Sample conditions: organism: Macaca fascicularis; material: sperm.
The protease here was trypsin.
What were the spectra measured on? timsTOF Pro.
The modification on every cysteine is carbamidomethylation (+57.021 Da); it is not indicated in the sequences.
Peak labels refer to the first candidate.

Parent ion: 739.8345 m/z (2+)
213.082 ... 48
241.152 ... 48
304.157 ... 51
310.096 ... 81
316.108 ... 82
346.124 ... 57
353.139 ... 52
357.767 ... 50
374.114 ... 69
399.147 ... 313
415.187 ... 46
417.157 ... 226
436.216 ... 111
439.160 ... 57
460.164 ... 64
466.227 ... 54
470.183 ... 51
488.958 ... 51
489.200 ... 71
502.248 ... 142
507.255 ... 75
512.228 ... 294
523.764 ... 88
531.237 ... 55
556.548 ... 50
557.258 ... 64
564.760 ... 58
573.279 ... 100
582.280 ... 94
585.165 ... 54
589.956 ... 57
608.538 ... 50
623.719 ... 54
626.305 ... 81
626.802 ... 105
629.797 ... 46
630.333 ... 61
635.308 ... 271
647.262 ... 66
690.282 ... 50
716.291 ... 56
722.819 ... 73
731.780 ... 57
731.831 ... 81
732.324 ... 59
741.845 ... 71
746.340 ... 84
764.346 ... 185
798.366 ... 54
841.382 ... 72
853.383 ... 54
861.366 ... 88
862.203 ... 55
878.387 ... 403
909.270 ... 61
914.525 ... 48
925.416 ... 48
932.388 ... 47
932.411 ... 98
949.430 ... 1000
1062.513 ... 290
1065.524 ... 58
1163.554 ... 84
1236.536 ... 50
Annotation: 436.216 y4, 507.255 y5, 635.308 y6, 764.346 y7, 878.387 y8, 949.430 y9, 1062.513 y10, 1163.554 y11, 582.280 y11^2+, 316.108 b3, 417.157 b4, 746.340 y7-18, 861.366 y8-17, 932.411 y9-17, 573.279 y11-18^2+, 399.147 b4-18, 512.228 b5-18
Top candidate: ADETIANEQAM(ox)AAK
Estimated confidence: moderate
Other contenders: ADETIANEQAMASK - very weak
Another sequence also explains some of the peaks.
Observed mass: 1477.654 Da